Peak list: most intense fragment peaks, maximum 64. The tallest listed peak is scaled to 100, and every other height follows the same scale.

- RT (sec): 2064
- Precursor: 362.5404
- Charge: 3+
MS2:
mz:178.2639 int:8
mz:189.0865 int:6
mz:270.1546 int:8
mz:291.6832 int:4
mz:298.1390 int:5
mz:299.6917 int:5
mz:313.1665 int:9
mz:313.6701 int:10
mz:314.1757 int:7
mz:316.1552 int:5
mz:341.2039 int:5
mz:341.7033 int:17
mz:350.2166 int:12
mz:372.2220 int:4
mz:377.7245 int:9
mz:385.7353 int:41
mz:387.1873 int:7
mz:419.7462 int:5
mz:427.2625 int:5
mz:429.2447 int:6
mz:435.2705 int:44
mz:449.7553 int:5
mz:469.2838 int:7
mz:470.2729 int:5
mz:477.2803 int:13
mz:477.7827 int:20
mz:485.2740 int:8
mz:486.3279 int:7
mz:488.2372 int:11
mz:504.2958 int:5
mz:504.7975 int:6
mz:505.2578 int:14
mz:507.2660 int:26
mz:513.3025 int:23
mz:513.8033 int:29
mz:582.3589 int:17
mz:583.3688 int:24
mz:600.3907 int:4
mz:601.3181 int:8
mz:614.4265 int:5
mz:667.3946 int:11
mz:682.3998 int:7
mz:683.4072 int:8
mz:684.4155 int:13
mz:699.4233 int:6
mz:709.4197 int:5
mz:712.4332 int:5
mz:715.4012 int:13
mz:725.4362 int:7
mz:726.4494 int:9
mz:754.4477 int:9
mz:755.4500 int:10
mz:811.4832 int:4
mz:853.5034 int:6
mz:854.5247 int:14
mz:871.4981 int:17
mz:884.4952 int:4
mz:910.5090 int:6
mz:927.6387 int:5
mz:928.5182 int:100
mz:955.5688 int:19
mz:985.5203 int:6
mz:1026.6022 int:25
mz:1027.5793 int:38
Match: DTVATLPRGR (99%)
Calculated mass: 1084.5989 Da
Error: +0.4 ppm
Intensity explained: 62%
Backbone bonds with an ion: 9 of 9
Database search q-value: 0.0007
Protein: Cytohesin-interacting protein (CYTIP, O60759)
Position in protein: 47-56
Taxon: Homo sapiens
Neutral mass: 1084.599 Da
Fragment matches:
m/z 189.0865: a2
m/z 291.6832: z5++
m/z 298.1390: b3-H2O
m/z 299.6917: y5++
m/z 316.1552: b3
m/z 341.7033: y6-NH3++
m/z 350.2166: y6++
m/z 372.2220: z3
m/z 377.7245: z7++
m/z 385.7353: y7++
m/z 387.1873: b4
m/z 427.2625: z8++
m/z 435.2705: y8++
m/z 469.2838: z4
m/z 477.2803: y9-NH3++
m/z 477.7827: z9++
m/z 488.2372: b5
m/z 505.2578: c5
m/z 582.3589: z5
m/z 583.3688: z5+H
m/z 601.3181: b6
m/z 682.3998: y6-NH3
m/z 683.4072: z6
m/z 684.4155: z6+H
m/z 699.4233: y6
m/z 715.4012: c7
m/z 754.4477: z7
m/z 755.4500: z7+H
m/z 853.5034: z8
m/z 854.5247: z8+H
m/z 871.4981: c8
m/z 928.5182: c9
m/z 955.5688: z9+H

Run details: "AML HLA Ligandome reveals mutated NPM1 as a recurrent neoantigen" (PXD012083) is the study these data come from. The biological material was derived from Homo sapiens. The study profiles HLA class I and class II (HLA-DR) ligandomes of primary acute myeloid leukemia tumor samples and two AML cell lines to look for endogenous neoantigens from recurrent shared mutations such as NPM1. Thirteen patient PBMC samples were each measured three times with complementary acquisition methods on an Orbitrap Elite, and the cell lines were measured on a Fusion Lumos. The sample: clinical group: acute myeloid leukemia; extract: HLA-bound peptides (immunoprecipitation). Protease treatment was omitted before the peptides were measured. Fragmentation | EThcD.